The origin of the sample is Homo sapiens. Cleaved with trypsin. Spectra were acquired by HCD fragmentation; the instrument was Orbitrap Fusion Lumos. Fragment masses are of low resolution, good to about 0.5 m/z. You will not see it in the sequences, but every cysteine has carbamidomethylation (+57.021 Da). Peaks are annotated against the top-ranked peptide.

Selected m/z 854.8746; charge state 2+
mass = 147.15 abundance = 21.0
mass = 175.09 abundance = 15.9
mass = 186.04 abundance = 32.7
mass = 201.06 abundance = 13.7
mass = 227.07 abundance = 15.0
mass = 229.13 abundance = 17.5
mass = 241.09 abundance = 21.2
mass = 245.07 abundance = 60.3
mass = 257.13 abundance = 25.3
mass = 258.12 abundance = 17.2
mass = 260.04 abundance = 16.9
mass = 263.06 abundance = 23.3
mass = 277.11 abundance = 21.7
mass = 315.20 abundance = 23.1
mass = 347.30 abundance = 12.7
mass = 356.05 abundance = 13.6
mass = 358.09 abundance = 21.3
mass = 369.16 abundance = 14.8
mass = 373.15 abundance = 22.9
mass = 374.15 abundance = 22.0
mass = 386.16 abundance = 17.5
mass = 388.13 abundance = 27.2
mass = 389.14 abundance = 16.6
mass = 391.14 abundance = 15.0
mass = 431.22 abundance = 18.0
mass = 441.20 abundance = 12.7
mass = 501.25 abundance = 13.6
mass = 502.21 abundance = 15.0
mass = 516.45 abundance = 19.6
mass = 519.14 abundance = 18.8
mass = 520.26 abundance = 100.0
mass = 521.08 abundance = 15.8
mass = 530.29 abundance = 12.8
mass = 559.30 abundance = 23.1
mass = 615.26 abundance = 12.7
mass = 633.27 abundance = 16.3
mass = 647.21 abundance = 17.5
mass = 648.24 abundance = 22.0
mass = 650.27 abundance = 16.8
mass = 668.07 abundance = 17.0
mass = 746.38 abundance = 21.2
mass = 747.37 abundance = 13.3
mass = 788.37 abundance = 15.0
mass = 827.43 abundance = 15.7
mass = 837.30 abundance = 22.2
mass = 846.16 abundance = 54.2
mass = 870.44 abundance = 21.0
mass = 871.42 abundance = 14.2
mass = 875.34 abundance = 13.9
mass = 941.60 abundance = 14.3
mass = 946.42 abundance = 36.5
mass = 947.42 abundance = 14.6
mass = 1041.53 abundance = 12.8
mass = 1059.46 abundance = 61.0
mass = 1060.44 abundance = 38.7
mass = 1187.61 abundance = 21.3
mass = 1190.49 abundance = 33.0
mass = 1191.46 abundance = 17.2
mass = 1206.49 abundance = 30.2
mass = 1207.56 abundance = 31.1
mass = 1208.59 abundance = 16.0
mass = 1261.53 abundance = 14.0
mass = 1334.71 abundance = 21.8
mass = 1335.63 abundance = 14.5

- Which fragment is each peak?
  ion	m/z
y2 +ED	263.06
y3 +Q	391.14
y5 +AG	519.14
y6 +M	650.27
y11	1191.46
b2 +MK	260.04
b3 +E	389.14
b5 +EE	647.21
b6 +V	746.38
b7 +E	875.34
b8 +A	946.42
b9 +L	1059.46
b10 +M	1190.49
b11 +A	1261.53
b14²⁺ +GQE	788.37
y2-H2O	245.07
y3-H2O	373.15
b9-H2O	1041.53
b4-NH3 or y5-H2O	501.25
precursor-H2O²⁺	846.16
b6 iso1	747.37
b8 iso1	947.42
b9 iso1	1060.44

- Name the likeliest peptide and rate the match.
  MKEEEVEALMAGQED (confidence 99%)

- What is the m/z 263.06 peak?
  m/z 263.06 corresponds to y2, i.e. the last 2 residues (ED), charge 1+.

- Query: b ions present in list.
  b2, b3, b5, b6, b7, b8, b9, b10, b11 and b14.